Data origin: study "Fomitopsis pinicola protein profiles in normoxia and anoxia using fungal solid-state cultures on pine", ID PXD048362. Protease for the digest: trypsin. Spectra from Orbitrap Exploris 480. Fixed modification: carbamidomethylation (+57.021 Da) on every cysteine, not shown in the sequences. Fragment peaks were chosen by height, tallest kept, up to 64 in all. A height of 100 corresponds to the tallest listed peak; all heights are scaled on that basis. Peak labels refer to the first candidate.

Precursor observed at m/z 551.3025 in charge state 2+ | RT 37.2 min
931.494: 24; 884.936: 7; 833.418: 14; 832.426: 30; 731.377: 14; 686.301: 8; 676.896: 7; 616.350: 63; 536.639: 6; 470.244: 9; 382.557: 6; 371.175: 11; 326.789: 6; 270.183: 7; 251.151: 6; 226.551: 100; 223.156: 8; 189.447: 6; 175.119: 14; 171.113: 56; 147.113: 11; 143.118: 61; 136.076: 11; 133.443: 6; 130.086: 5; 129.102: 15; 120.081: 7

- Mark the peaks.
  y1 +K at 147.113, y5 at 616.350, y6 +D at 731.377, y7 +T at 832.426, y8 +V at 931.494, b2 +AV at 171.113, b3 +V at 270.183, y1-H2O at 129.102, y1-NH3 at 130.086, a2 at 143.118, int(PCL) at 371.175, int(PCLV) at 470.244

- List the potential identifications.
  AVVTDPCLVK (prob. 99%)

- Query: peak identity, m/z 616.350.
  The signal at m/z 616.350 is annotated y5: the last 5 residues (PCLVK), charge 1+.

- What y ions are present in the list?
  y1, y5, y6, y7 and y8.

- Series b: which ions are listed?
  b2 and b3.